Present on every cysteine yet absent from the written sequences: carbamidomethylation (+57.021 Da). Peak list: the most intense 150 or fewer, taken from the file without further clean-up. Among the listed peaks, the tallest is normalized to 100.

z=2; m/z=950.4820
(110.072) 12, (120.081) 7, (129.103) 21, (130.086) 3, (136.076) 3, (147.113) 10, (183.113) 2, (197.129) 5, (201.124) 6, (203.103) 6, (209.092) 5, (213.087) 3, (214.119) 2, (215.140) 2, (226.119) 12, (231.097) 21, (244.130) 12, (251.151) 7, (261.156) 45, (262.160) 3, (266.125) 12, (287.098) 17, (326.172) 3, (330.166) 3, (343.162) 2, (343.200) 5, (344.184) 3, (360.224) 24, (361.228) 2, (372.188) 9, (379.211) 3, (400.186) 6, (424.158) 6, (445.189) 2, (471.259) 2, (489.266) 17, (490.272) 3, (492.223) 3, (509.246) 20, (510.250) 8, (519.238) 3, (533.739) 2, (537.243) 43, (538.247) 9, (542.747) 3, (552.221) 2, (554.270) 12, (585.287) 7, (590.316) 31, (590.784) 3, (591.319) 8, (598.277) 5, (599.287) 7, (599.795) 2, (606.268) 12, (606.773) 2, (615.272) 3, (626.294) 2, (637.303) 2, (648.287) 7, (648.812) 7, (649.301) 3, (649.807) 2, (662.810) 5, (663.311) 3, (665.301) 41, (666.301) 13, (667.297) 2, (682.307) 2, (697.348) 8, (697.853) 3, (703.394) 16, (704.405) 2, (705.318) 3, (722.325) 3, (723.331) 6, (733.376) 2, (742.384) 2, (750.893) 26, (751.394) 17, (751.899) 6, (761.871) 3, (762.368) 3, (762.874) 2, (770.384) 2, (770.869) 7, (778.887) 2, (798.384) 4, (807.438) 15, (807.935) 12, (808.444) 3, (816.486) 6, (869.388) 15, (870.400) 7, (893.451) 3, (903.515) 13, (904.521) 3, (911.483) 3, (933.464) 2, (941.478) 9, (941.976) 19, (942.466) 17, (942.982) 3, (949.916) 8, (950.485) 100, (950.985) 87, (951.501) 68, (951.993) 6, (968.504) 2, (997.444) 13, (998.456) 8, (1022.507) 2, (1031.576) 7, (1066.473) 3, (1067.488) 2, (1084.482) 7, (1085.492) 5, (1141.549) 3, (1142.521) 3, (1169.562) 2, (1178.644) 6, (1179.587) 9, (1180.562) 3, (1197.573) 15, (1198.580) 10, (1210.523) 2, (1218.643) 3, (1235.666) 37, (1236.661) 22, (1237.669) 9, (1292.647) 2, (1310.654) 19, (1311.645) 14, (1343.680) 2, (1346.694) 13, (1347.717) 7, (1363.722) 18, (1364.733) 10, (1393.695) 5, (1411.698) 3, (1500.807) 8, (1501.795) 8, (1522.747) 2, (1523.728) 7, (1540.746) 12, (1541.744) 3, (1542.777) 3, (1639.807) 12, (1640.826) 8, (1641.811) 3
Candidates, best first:
  GGGDIHQGFQSLLTEVNK (0.99)
Molecular formula: C82H130N24O28 | Calculated mass: 1898.9486 Da | Mass error: +0.4 ppm | Source protein: Serpin B6 (SERPINB6, P35237) | Position in protein: 64-81 | Protein's organism: Homo sapiens | Observed mass: 1898.949 Da | Residues the ladder does not order: G3-D4
Ions assigned:
110.072 immonium H
120.081 immonium F
129.103 y1-H2O
130.086 y1-NH3
147.113 y1
183.113 internal SL-H2O
197.129 internal LT-H2O
201.124 internal SL
203.103 internal TE-CO
213.087 internal TE-H2O
214.119 internal VN
215.140 internal LT
231.097 internal TE
244.130 y2-NH3
251.151 internal IH
261.156 y2
262.160 y2 isotope
266.125 internal HQ
287.098 b4
326.172 internal LTE-H2O
330.166 internal TEV
343.162 internal EVN
343.200 y3-NH3
344.184 internal LTE
360.224 y3
361.228 y3 isotope
372.188 a5
379.211 internal IHQ
400.186 b5
471.259 y4-H2O
489.266 y4
490.272 y4 isotope
509.246 a6
510.250 a6 isotope
519.238 b6-H2O
533.739 b11-H2O++
537.243 b6
538.247 b6 isotope
542.747 b11++
590.316 y5
591.319 y5 isotope
599.287 b12++
637.303 a7
665.301 b7
666.301 b7 isotope
697.348 b14-H2O++
697.853 b14-H2O++ isotope
703.394 y6
722.325 b8
742.384 y13-NH3++
750.893 y13++
751.394 y13++ isotope
751.899 y13++ 2nd isotope
761.871 b15-H2O++
762.368 b15-H2O++ isotope
762.874 b15-H2O++ 2nd isotope
770.869 b15++
807.438 y14++
807.935 y14++ isotope
808.444 y14++ 2nd isotope
816.486 y7
869.388 b9
893.451 y16++
903.515 y8
904.521 y8 isotope
941.478 p-H2O++
941.976 p-NH3++
950.485 p++
950.985 p++ isotope
997.444 b10
998.456 b10 isotope
1031.576 y9
1066.473 b11-H2O
1084.482 b11
1085.492 b11 isotope
1178.644 y10
1197.573 b12
1198.580 b12 isotope
1218.643 y11-NH3
1235.666 y11
1236.661 y11 isotope
1237.669 y11 2nd isotope
1292.647 b13-H2O
1310.654 b13
1346.694 y12-NH3
1363.722 y12
1364.733 y12 isotope
1393.695 b14-H2O
1411.698 b14
1522.747 b15-H2O
1523.728 b15-NH3
1540.746 b15
1541.744 b15 isotope
1639.807 b16

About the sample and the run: The sample was sourced from Homo sapiens. Acquired with HCD fragmentation.